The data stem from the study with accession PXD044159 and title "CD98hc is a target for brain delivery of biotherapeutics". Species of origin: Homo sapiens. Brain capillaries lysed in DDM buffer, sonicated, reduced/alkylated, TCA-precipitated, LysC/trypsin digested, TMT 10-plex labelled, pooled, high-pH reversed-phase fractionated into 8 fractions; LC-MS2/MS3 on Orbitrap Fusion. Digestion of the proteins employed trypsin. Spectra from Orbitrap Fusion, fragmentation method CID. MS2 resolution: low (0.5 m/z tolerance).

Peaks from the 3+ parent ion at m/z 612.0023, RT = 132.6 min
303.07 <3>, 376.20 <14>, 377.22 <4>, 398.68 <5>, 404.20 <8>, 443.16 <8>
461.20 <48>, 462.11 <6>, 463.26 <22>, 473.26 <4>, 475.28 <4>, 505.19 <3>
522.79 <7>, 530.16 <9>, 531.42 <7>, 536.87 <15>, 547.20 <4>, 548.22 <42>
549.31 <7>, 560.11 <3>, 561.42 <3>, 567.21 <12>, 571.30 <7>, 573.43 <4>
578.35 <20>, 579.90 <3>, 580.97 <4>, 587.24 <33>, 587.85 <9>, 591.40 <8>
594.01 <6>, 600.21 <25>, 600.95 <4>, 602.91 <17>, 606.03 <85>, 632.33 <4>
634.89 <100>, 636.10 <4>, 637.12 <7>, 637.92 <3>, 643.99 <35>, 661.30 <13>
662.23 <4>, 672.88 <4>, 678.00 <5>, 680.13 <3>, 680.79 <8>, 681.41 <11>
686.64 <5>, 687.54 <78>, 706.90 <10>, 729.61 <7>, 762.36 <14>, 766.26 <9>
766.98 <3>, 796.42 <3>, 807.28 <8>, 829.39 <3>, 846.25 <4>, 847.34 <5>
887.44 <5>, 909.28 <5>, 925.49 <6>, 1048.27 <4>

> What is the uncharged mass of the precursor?
1832.985 Da = 3 × (m/z − 1.00728).

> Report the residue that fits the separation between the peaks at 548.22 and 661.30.
The match is leucine or isoleucine (L/I): gap 113.08, residue mass 113.08.

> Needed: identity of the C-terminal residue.
Arginine [R].

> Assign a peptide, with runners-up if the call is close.
[TMT6plex]-LLDPQEFTLSGTQR 0.99

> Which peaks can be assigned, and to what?
y2 303.07
y3 404.20
y4-H2O 443.16
y4 461.20
y4 isotope 462.11
b6²⁺ 463.26
y5-H2O 530.16
b7²⁺ 536.87
y5 548.22
y5 isotope 549.31
b3 571.30
b8-H2O²⁺ 578.35
b8²⁺ 587.24
parent-H2O³⁺ 606.03
y11²⁺ 632.33
b9-H2O²⁺ 634.89
b9²⁺ 643.99
y6 661.30
y6 isotope 662.23
b10²⁺ 687.54
b11-H2O²⁺ 706.90
y7 762.36
b12²⁺ 766.26
b5 796.42
b6 925.49

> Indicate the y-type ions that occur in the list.
y2, y3, y4, y5, y6, y7 and y11.

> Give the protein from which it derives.
Tenascin (TNC, P24821), residues 1569 to 1582.

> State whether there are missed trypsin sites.
There are none.

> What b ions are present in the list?
b3, b5, b6, b7, b8, b9, b10 and b12.